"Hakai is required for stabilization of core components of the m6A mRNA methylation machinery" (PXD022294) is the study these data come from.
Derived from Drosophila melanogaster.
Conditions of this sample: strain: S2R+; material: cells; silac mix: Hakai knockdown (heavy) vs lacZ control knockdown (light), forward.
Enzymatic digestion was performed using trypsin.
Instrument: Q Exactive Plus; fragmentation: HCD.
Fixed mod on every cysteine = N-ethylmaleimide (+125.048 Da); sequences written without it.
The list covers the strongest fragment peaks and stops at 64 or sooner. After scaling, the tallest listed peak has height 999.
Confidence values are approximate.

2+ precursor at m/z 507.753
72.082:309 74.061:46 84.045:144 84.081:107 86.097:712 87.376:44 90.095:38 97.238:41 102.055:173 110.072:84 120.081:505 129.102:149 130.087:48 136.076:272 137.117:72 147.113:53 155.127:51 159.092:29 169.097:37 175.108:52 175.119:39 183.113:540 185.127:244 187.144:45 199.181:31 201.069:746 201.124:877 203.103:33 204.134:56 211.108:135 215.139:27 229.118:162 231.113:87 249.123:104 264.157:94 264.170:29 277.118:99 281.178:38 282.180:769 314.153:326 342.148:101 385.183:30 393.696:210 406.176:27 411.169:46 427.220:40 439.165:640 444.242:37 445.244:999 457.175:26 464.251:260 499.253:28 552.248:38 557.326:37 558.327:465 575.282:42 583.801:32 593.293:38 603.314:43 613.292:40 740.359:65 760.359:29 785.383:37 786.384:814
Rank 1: EVCLYPR(+10)
Estimated probability: 99%
Lower-ranked matches: none in contention
PTMs: a heavy SILAC label on R7; Theoretical neutral mass: 1013.4880 Da; Cleavages seen: 5 of 6; From protein: Asparagine--tRNA ligase, cytoplasmic (AsnRS, Q9V434); Precursor neutral mass: 1013.491 Da
Matched peaks: 445.244 y3, 201.124 a2, 786.384 y5, 282.180 y2, 86.097 imm(L/I), 439.165 b3-H2O, 558.327 y4, 314.153 int(CL-CO), 72.082 imm(V), 136.076 imm(Y), 185.127 y1, 393.696 y5(2+), 102.055 a1, 229.118 b2, 84.045 imm(E-H2O), 211.108 b2-H2O, 342.148 int(CL), 552.248 b4-H2O, 385.183 y5-NH3(2+), 264.170 y2-H2O, 457.175 b3